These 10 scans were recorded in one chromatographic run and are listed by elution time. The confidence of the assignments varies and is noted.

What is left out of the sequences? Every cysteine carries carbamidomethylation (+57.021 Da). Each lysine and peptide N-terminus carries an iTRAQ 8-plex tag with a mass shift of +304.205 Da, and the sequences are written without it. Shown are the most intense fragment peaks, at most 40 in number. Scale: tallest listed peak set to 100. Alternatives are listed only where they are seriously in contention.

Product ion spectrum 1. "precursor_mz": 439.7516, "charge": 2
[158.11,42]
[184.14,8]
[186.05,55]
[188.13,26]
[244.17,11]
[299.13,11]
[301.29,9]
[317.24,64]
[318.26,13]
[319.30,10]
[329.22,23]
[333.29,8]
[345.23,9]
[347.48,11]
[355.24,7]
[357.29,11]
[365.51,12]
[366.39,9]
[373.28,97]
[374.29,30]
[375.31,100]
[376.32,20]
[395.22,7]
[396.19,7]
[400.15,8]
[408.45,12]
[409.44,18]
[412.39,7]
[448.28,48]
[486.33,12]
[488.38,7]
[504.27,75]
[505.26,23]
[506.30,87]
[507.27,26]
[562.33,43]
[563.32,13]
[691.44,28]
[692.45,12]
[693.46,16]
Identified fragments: nothing assigned
Interpretation: not identified

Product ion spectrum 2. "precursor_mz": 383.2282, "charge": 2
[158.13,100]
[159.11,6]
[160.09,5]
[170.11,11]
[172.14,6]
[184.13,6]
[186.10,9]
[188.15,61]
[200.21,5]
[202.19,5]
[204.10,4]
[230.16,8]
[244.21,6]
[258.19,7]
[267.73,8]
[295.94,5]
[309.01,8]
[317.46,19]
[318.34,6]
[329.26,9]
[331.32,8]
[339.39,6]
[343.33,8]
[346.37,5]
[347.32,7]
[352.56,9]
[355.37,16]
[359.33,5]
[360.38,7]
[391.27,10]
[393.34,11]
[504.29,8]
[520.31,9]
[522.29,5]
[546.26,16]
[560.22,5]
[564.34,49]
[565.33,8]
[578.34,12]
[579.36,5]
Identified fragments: nothing assigned
Interpretation: no confident match

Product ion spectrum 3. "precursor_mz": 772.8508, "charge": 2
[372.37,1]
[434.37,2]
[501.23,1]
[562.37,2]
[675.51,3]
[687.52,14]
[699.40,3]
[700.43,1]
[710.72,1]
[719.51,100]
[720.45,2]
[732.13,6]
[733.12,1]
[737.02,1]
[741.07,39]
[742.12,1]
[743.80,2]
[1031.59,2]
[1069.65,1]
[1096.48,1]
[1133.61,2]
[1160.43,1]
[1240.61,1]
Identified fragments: nothing assigned
Interpretation: unknown

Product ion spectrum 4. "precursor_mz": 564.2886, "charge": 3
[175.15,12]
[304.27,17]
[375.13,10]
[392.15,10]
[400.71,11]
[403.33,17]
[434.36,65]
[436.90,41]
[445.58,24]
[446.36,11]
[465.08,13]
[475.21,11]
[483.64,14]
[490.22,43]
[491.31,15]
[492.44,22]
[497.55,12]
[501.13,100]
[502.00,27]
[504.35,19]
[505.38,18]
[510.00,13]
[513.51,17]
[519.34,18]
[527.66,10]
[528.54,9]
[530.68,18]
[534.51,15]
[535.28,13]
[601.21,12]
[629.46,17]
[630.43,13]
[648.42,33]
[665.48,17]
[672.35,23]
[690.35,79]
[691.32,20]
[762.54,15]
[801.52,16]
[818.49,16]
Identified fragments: nothing assigned
Interpretation: no peptide assigned

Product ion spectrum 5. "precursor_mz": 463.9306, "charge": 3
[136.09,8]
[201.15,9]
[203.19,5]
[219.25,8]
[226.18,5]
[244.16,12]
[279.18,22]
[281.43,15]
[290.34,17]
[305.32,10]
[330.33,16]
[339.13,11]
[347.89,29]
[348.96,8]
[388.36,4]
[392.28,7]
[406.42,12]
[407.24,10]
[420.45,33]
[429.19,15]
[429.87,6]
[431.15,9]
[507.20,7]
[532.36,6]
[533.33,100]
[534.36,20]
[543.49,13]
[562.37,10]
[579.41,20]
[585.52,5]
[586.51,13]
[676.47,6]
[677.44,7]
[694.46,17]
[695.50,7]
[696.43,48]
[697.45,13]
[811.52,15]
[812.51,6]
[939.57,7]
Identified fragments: 226.18 y1²⁺ | 579.41 y2 | 290.34 y2²⁺ | 392.28 b1 | 811.52 b6 | 406.42 b6²⁺ | 939.57 b7 | 562.37 y2-NH3 or b3-H2O | 812.51 b6 M+1
Interpretation: SSTSGSQK
Confidence in the match: 35%

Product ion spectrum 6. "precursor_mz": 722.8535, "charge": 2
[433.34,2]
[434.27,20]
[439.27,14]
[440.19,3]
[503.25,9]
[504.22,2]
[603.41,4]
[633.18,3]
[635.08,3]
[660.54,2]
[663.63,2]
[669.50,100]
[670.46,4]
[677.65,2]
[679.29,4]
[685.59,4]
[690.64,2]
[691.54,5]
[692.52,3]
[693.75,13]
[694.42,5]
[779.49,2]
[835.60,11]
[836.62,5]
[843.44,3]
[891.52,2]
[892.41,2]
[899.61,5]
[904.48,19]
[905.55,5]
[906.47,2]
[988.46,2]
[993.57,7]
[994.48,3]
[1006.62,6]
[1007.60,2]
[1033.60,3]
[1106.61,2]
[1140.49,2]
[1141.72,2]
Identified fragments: nothing assigned
Interpretation: none found

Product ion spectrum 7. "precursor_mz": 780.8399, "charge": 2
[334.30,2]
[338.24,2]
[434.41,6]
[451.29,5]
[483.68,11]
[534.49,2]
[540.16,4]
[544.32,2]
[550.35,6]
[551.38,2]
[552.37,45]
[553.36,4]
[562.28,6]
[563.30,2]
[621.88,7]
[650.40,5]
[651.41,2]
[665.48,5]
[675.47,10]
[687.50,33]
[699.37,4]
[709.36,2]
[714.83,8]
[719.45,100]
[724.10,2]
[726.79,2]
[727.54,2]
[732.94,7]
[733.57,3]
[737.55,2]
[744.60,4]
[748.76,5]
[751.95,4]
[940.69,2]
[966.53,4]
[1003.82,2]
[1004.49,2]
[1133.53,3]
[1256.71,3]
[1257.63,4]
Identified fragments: nothing assigned
Interpretation: unknown

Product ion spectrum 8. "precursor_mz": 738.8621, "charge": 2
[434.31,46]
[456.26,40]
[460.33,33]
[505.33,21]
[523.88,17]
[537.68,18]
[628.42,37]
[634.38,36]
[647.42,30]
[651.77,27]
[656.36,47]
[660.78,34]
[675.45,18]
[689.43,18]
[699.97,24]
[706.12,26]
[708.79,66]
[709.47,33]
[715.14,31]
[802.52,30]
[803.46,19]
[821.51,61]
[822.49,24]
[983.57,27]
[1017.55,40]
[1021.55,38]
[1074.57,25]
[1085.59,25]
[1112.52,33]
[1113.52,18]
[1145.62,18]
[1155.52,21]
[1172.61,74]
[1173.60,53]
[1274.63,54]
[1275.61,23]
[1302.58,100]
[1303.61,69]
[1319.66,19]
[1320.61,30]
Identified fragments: nothing assigned
Interpretation: unknown

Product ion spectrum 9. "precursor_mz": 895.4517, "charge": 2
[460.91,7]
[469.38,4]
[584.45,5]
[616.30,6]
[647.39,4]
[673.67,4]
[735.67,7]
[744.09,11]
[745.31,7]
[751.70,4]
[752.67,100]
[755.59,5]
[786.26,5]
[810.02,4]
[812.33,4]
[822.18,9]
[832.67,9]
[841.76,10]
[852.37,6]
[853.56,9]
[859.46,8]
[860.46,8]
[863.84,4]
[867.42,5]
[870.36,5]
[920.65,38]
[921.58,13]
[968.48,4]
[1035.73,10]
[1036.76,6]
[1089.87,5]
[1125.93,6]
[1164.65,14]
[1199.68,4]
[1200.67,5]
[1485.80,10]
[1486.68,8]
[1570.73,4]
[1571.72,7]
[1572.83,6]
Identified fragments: nothing assigned
Interpretation: no confident match

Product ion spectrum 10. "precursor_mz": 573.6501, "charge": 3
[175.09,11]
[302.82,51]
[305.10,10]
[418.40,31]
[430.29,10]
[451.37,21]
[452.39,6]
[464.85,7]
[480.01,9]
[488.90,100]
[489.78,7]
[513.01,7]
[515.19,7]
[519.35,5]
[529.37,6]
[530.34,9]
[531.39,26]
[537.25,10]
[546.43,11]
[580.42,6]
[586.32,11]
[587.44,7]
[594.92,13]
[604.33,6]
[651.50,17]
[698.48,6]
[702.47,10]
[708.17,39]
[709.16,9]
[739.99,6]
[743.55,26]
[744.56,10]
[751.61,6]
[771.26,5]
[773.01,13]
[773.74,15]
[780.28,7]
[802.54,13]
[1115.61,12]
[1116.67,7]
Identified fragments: 175.09 y1 | 604.33 y5 | 302.82 y5²⁺ | 488.90 y9²⁺ | 546.43 y10²⁺ | 594.92 y11²⁺ | 651.50 y12²⁺ | 418.40 b1 | 531.39 b2 | 743.55 b4 | 1115.61 b8 | 773.01 b12²⁺ | 529.37 y4-H2O | 530.34 y4-NH3 | 537.25 y10-H2O²⁺ | 451.37 b6²⁺ or y8-H2O²⁺ | 744.56 b4 M+1 | 1116.67 b8 M+1
Interpretation: ILPDGTVDGTRDR
Confidence in the match: 90%

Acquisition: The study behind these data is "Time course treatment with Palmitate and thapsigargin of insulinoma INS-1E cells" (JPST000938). The sample analysed here came from Rattus rattus. Recorded for this sample: material: INS-1E insulinoma cells; strain: INS-1E. The digesting enzyme was trypsin. Setup: LTQ Orbitrap Velos, CID. Fragments were measured at unit resolution, so match them within 0.5 m/z.